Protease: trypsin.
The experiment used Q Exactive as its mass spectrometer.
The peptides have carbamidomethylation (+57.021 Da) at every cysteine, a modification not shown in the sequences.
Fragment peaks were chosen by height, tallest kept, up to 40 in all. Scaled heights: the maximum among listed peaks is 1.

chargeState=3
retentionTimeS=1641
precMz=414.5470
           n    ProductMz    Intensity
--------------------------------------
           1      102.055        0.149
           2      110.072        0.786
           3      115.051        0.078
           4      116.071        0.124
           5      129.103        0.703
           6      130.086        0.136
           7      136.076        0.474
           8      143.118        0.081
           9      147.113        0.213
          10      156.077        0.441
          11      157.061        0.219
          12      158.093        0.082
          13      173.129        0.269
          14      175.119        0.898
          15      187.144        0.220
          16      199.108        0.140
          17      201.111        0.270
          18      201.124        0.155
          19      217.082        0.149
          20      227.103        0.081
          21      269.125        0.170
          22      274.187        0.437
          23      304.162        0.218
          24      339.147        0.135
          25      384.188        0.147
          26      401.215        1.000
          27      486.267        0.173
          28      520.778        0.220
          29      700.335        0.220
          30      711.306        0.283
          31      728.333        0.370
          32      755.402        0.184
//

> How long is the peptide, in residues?
Number of residues: 11.

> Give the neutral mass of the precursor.
M = (m/z − 1.00728) × 3 = 1240.619 Da.

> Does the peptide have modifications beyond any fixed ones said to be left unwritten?
No, there is none to report.

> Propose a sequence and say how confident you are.
SNERPSGIPER
Reliability: 0.99
Other contenders: nothing close

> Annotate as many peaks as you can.
E immonium 102.055
y1-NH3 158.093
y1 175.119
y3(2+) 201.111
y2 304.162
y3-NH3 384.188
y3 401.215
y9(2+) 520.778
a7 700.335
b7-NH3 711.306
b7 728.333
y7 755.402

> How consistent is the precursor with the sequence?
Theory gives m/z 414.5459; the error is then +2.5 ppm.